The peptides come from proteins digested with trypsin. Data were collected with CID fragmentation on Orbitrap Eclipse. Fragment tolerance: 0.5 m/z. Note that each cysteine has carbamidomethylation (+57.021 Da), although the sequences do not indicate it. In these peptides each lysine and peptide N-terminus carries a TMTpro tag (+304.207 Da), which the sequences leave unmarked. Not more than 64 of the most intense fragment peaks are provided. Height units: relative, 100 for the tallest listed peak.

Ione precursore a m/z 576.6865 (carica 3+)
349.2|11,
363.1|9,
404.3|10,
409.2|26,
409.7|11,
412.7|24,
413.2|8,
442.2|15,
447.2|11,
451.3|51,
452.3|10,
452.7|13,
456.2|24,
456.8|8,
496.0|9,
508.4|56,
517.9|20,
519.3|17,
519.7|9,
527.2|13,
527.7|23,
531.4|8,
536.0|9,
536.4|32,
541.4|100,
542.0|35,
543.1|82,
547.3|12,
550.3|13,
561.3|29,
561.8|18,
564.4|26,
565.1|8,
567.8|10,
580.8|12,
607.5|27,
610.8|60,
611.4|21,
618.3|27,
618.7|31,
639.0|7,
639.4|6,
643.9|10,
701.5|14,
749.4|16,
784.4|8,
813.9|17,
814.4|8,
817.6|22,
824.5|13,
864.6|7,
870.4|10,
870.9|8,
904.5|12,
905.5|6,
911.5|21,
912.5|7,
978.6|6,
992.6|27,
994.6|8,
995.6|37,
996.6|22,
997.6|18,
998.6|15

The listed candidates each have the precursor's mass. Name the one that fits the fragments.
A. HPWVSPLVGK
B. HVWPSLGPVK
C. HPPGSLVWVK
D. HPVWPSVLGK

HPWVSPLVGK, option A. Ion types: b and y; matched: 17 for A, 14 for B, 9 for C and 11 for D.

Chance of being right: 0.99
Explained peaks:
610.8 → b8++
508.4 → y2+
451.3 → y1+
561.3 → b7++
607.5 → y3+
409.2 → y5++
456.2 → b5++
412.7 → b4++
817.6 → y5+
911.5 → b5+
452.7 → y6++
824.5 → b4+
904.5 → y6+
452.3 → y1+ iso1
643.9 → y9++
912.5 → b5+ iso1
905.5 → y6+ iso1
639.4 → b9++